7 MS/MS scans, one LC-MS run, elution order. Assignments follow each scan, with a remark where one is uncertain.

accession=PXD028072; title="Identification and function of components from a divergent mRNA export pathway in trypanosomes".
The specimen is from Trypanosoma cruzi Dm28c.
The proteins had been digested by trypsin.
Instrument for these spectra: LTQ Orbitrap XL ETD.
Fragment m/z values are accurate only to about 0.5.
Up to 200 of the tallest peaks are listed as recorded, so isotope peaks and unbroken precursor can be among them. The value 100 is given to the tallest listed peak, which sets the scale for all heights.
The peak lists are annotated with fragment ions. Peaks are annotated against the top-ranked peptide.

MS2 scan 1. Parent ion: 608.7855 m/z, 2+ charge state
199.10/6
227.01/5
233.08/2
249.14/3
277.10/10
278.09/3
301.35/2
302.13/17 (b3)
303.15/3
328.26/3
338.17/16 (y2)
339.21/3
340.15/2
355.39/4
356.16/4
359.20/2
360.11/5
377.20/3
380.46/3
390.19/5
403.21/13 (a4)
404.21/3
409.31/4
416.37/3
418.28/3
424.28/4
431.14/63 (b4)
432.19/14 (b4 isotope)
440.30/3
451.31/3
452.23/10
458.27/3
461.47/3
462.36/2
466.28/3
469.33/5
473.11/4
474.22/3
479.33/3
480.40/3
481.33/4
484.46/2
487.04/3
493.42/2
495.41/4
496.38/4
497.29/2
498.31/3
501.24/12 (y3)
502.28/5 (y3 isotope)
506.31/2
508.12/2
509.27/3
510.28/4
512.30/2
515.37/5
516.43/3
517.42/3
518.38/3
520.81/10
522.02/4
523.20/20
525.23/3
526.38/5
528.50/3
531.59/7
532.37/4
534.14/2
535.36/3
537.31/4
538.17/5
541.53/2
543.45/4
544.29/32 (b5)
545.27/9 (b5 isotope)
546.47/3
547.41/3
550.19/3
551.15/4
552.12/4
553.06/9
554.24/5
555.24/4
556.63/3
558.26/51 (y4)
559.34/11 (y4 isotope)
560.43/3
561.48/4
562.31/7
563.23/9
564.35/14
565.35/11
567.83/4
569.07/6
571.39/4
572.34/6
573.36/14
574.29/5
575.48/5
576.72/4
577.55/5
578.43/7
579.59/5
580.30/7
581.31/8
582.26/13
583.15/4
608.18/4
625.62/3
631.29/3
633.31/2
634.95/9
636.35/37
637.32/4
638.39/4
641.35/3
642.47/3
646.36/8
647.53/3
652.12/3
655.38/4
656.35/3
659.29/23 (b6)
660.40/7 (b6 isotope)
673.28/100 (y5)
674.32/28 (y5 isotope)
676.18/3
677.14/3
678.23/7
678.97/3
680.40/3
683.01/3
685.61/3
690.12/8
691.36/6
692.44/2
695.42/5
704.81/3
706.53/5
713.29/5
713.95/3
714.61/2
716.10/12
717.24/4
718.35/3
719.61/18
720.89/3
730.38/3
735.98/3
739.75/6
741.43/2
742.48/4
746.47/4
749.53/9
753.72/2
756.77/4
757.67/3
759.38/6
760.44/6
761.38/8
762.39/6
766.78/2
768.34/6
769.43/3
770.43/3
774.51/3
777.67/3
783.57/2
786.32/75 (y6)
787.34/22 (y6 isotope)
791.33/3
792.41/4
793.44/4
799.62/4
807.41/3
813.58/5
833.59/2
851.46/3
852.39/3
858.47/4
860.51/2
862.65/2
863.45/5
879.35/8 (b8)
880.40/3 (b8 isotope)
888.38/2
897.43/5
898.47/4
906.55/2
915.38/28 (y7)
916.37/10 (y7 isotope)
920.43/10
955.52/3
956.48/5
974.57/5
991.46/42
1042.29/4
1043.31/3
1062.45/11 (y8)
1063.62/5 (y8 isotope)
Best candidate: (+26)-AGFELDGYYR, good
Modifications: an acetaldehyde adduct on the N-terminus
Monoisotopic mass: 1215.5560 Da
Observed mass: 1215.556 Da

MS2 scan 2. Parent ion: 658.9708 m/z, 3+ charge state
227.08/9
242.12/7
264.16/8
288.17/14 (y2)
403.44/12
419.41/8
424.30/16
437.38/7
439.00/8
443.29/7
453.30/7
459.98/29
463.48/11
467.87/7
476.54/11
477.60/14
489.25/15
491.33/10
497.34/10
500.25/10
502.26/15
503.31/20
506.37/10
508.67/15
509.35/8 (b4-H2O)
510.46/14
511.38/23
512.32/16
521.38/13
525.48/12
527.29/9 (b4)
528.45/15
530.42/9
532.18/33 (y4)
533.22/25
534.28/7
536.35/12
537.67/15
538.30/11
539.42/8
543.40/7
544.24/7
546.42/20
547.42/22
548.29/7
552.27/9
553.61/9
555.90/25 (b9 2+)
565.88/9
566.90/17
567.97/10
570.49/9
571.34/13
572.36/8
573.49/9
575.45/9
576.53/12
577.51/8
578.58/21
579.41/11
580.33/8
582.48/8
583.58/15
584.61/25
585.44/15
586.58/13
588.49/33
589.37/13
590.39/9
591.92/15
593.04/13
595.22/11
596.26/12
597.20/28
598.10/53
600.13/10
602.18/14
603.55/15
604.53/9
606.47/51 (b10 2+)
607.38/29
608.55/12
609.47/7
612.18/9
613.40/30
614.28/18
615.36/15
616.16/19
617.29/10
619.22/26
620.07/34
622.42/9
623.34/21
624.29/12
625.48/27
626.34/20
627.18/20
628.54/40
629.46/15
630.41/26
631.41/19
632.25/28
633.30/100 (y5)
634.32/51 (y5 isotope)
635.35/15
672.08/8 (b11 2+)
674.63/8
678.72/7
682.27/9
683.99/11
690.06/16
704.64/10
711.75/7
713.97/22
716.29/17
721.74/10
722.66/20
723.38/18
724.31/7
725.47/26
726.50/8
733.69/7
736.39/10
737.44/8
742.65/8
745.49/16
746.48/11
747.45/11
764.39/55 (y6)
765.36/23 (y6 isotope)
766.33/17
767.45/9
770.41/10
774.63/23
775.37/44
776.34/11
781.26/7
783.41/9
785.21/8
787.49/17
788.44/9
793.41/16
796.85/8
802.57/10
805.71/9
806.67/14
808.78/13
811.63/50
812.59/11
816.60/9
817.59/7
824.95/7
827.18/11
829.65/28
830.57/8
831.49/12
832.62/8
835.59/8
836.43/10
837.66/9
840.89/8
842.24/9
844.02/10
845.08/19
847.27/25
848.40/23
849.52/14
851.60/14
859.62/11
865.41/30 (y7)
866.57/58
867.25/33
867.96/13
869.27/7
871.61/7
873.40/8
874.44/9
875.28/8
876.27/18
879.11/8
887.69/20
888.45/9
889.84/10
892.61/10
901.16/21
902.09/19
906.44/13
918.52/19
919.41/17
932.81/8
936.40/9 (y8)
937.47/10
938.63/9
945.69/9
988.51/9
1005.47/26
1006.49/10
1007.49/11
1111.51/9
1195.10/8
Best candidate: (ac)-EKQVM(ox)MFSATMTDELR, tentative; (ac)-EKQVMM(ox)FSATMTDELR, speculative
The doubt is over which residue is modified.
Observed mass: 1973.891 Da

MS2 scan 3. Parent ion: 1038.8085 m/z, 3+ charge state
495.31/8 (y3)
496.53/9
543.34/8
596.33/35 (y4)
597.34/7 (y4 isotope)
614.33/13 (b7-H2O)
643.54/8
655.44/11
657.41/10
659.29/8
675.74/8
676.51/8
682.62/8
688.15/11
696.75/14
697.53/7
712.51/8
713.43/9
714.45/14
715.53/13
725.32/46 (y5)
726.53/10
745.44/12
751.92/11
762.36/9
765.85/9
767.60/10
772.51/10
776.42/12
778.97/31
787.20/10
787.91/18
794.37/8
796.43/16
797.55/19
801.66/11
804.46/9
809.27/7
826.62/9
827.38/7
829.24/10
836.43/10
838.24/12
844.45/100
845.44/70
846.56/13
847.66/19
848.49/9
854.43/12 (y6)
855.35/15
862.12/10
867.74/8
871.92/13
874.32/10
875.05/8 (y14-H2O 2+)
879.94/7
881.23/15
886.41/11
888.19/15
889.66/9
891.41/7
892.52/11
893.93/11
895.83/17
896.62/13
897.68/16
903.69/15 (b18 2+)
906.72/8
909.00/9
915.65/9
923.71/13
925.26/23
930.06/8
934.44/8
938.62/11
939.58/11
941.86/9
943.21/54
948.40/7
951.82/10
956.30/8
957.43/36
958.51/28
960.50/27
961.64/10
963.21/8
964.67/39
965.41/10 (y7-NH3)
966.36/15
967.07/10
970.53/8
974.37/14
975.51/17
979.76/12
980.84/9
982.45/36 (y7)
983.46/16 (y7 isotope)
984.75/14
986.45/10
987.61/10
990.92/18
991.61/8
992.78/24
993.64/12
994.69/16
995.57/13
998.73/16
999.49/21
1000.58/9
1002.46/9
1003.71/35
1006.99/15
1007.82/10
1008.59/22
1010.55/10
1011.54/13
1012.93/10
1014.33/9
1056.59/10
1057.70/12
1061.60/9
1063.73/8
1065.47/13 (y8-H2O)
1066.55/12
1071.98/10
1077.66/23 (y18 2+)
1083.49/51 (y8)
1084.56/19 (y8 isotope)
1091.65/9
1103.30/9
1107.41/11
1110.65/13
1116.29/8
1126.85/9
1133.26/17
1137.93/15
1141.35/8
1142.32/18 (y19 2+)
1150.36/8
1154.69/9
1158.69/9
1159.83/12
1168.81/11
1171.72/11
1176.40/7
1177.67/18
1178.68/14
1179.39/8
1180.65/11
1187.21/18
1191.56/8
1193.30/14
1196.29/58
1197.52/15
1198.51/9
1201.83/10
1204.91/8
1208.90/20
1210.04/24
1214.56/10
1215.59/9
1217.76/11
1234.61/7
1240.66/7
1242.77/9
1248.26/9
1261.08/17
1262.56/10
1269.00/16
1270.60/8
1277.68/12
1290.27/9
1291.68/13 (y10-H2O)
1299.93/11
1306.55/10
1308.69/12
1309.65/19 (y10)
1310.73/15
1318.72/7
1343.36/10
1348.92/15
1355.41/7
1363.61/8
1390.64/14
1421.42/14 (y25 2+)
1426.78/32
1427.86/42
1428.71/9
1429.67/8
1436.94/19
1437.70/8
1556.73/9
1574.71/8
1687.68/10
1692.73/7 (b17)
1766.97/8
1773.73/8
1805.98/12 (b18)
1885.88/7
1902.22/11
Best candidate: VSSGTLSSLESQGDSQEILLTQEETC(cam)C(cam)R, good
Modifications: carbamidomethylation on C26 and carbamidomethylation on C27
Monoisotopic mass: 3113.4129 Da
Observed mass: 3113.404 Da

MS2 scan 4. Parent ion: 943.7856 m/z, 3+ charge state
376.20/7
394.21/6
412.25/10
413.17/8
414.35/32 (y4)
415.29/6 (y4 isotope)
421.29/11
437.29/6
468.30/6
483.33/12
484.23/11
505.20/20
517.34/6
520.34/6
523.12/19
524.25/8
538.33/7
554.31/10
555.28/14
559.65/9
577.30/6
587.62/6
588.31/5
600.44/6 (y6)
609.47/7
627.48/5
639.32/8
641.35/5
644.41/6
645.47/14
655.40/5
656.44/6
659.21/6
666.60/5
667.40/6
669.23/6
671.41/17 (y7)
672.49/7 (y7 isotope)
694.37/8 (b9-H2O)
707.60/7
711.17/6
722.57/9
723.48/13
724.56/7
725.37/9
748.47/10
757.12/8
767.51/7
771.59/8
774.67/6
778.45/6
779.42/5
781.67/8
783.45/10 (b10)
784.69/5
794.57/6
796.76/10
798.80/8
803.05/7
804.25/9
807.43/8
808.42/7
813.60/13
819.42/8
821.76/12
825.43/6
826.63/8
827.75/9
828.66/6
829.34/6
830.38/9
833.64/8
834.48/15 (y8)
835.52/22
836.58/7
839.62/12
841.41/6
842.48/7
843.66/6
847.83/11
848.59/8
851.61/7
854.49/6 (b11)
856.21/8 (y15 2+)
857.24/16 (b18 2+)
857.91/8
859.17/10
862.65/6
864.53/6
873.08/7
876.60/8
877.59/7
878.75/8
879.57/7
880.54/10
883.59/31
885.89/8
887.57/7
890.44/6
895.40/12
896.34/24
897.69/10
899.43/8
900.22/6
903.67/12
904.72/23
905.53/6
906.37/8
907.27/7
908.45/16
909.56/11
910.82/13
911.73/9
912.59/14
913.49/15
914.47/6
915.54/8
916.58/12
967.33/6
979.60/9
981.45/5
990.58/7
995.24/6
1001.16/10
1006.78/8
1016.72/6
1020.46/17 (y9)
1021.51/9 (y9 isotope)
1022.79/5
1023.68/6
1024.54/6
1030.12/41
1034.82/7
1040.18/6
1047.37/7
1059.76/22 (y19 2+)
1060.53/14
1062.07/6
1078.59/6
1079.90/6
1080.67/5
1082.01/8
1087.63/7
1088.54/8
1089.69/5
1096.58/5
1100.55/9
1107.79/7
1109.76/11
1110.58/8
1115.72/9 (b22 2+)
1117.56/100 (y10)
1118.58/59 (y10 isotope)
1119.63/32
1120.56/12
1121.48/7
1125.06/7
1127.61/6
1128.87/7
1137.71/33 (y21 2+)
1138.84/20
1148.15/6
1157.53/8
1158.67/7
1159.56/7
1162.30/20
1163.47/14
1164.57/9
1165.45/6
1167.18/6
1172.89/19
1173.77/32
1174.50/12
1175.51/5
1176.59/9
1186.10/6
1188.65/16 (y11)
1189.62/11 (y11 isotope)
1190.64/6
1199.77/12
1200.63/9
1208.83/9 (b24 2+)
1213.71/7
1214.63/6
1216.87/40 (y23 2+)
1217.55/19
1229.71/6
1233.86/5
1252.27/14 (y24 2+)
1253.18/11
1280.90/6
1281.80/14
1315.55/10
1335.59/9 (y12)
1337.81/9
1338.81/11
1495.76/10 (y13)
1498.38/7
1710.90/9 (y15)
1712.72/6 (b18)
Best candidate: GPN(deam)GASAGVAAQHSQC(cam)FAPWYASVPGLK, tentative; GPNGASAGVAAQ(deam)HSQC(cam)FAPWYASVPGLK, speculative
The doubt is over which residue is modified.
Observed mass: 2828.335 Da

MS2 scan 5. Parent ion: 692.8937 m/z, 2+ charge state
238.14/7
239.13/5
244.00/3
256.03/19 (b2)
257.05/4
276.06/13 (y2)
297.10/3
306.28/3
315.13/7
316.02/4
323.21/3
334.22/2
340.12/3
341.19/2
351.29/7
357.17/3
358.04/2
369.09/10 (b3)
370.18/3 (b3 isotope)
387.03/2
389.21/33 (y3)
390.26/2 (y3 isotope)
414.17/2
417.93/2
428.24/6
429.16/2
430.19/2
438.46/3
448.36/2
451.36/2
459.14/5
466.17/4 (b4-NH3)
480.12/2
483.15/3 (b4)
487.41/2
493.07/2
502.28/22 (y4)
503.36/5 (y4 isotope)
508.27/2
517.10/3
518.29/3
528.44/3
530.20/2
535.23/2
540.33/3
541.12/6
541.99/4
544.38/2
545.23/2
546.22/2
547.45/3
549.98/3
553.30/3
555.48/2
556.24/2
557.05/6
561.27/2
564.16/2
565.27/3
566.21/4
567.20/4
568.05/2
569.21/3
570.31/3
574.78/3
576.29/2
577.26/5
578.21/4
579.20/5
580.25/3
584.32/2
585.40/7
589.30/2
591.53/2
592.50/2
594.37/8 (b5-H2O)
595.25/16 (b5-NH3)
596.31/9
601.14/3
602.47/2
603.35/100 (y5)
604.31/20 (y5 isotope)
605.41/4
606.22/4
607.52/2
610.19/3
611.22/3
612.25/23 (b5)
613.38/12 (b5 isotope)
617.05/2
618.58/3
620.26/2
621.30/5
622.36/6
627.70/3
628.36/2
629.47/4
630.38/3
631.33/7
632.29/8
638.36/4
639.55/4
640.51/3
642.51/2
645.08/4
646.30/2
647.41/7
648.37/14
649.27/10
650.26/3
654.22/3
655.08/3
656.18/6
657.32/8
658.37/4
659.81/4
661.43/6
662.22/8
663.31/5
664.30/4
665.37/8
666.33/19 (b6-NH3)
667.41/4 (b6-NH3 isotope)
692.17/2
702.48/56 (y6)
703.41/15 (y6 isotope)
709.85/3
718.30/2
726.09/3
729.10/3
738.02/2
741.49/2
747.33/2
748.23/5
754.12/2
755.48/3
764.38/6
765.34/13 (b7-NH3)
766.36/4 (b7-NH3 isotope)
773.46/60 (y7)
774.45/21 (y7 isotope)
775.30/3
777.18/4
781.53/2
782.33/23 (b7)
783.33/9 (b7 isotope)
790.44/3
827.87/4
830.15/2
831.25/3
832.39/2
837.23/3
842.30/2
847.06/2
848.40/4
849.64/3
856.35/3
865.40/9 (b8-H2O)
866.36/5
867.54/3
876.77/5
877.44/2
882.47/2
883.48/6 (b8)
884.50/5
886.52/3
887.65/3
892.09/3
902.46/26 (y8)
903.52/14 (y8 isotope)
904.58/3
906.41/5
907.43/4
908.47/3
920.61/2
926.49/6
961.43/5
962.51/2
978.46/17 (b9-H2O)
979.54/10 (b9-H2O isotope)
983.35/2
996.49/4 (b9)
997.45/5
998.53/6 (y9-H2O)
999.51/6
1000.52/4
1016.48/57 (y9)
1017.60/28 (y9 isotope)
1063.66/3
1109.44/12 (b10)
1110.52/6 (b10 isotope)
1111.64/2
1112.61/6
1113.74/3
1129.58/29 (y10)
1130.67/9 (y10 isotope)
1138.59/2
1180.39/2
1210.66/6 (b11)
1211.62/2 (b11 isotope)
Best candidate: (ac)-VNINEAVTLLTR, tentative
Observed mass: 1383.773 Da

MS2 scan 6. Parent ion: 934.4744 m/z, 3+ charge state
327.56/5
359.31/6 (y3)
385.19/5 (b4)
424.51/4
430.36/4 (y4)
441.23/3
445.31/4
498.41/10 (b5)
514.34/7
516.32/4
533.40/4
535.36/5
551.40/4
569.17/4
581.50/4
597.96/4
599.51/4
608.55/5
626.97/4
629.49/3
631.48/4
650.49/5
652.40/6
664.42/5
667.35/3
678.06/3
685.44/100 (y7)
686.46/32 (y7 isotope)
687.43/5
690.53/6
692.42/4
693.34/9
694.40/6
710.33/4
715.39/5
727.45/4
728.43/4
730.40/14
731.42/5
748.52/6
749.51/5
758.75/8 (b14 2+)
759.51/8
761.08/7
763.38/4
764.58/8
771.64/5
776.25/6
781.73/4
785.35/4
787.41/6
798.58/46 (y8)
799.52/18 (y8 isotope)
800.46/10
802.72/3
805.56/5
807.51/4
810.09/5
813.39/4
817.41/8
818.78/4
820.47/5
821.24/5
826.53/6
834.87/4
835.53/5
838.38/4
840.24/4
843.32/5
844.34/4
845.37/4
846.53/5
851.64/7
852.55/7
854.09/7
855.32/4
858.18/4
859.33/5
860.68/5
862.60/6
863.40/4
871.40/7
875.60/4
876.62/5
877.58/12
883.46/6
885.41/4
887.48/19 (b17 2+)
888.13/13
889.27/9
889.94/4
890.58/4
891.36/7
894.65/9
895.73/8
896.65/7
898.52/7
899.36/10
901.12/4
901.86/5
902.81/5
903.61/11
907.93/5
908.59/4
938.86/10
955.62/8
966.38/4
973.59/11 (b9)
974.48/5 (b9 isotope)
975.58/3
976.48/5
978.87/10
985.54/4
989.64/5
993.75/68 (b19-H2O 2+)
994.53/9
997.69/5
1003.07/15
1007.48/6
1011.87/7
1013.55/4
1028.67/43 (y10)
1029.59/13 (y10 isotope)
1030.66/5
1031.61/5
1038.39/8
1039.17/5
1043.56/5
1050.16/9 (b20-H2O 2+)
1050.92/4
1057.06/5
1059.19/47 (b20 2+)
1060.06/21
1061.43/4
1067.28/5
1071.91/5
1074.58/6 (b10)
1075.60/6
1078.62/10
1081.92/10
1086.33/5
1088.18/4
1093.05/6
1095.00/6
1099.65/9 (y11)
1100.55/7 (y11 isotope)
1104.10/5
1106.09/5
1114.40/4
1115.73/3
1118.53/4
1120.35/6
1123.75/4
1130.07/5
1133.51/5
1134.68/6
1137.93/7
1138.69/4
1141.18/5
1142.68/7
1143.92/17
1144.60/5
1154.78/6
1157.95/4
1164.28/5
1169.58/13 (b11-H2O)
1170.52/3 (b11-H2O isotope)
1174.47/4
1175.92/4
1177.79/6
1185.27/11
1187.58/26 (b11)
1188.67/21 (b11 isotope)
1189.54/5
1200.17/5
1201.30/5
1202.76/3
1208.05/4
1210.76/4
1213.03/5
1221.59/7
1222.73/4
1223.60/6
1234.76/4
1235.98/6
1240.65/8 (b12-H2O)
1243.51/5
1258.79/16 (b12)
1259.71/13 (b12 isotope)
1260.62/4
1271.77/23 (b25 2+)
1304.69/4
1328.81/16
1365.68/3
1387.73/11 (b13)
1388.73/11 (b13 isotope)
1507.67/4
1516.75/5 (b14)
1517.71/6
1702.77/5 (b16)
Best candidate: N(deam)GVLLTDC(cam)VTLAEEGEATELPSAAVLK, tentative; N(deam)GVLLTDC(cam)VTIAEEGEATELPSAAVLK, tentative
Leucine and isoleucine cannot be told apart here.
Observed mass: 2800.401 Da

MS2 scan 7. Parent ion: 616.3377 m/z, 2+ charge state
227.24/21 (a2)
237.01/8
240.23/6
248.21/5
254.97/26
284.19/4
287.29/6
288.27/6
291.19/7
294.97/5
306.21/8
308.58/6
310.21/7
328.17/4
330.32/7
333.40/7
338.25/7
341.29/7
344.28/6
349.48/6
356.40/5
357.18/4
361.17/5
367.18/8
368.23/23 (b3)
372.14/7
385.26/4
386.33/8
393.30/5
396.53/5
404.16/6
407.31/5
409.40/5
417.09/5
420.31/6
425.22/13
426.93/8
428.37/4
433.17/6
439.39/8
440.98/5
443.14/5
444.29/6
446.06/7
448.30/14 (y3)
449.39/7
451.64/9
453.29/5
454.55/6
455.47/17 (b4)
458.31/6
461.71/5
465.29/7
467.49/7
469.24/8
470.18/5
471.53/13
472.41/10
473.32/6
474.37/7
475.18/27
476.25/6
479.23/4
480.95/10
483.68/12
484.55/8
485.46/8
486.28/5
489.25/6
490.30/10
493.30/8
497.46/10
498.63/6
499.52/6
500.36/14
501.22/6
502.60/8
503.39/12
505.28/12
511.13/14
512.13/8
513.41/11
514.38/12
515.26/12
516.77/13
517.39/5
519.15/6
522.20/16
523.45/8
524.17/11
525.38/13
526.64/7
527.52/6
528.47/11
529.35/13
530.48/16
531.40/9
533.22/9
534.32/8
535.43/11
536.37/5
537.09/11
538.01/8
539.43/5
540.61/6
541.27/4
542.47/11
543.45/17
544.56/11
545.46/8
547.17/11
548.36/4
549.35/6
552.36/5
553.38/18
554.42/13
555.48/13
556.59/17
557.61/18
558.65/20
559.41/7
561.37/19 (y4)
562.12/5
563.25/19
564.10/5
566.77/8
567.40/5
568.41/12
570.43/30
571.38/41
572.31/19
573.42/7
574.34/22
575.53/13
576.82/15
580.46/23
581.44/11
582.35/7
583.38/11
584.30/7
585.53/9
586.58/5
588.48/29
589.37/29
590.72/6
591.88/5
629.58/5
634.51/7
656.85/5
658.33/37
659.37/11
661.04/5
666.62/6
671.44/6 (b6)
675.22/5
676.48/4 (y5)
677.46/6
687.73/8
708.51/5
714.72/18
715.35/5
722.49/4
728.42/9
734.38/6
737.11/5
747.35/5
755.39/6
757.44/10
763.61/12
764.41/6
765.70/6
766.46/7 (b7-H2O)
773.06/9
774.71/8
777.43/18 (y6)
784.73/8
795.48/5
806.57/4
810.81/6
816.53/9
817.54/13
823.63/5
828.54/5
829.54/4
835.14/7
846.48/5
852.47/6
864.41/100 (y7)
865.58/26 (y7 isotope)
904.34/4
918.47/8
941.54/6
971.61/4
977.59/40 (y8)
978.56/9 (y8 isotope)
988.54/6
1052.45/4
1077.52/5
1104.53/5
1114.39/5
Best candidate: (ac)-VLISTDLWSR, good
Modifications: acetylation on the N-terminus
Monoisotopic mass: 1230.6608 Da
Observed mass: 1230.661 Da